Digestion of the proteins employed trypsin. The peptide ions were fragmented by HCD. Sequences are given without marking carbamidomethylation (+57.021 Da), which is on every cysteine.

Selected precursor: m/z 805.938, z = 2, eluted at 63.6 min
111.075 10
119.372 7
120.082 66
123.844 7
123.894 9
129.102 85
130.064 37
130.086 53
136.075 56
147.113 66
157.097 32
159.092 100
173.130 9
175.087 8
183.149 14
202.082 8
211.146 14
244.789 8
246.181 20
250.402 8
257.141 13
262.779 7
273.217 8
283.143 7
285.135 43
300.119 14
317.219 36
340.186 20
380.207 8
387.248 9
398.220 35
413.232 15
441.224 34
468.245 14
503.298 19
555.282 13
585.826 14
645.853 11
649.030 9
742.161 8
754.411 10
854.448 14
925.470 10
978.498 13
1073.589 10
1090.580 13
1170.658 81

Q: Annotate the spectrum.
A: y(1) +K 147.113; y(2) +V 246.181; y(3) +A 317.219; y(4) +W 503.298; y(9) 1073.589; y(10) +P 1170.658; y(10)++ 585.826; b(1) +[Carbamyl]-L 157.097; b(3) +FH 441.224; y(1)-NH3 130.086; a(1) 129.102; a(3) 413.232; int FH-CO 257.141; int FH 285.135; int PLE 340.186; int PLEQ 468.245; imm(F) 120.082; imm(W) 159.092

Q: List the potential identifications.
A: [Carbamyl]-LFHPLEQSIWAVK (99%)

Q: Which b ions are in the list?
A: b1 and b3.

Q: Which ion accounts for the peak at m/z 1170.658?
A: The ion at m/z 1170.658 is y(10), corresponding to the last 10 residues (PLEQSIWAVK), charge 1+.

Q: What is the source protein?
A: Oxysterol-binding protein-related protein 8 (OSBPL8, Q9BZF1), residues 212 to 224.

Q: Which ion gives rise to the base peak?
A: The ion imm(W) gives the peak at m/z 159.092; it corresponds to the immonium ion of tryptophan.